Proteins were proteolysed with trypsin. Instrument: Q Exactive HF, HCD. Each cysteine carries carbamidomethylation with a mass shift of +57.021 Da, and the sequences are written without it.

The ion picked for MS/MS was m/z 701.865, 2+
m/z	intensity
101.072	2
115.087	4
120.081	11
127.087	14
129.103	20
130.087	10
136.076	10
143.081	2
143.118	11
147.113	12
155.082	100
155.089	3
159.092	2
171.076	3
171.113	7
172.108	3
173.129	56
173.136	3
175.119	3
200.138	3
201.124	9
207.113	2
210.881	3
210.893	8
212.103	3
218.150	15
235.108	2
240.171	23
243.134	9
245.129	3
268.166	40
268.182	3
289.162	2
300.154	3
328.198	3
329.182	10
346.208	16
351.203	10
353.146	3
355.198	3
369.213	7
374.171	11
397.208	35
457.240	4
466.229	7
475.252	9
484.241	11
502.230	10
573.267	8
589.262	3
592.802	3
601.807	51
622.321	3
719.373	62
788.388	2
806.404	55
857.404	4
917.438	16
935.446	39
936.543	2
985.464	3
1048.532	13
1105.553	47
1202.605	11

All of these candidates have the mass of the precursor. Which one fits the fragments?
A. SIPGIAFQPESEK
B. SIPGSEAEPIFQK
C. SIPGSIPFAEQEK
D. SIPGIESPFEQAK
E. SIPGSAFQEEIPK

SIPGIESPFEQAK (D).

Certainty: confident, 99%
Identified fragments:
101.072	imm. Q
120.081	imm. F
127.087	internal PG-CO
129.103	y1-H2O
130.087	y1-NH3
143.118	internal GI-CO
147.113	y1
155.082	internal PG
171.113	internal GI
173.129	a2
200.138	y2-H2O
201.124	b2
218.150	y2
243.134	internal IE
245.129	internal PF
268.166	internal IPG
300.154	internal GIE
328.198	y3-H2O
329.182	y3-NH3
346.208	y3
355.198	b4
374.171	internal PFE
397.208	internal PGIE
457.240	y4-H2O
475.252	y4
484.241	internal PGIES
502.230	internal PFEQ
573.267	internal PFEQA
592.802	y11-H2O^2
601.807	y11^2
622.321	y5
719.373	y6
788.388	y7-H2O
806.404	y7
917.438	y8-H2O
935.446	y8
1048.532	y9
1105.553	y10
1202.605	y11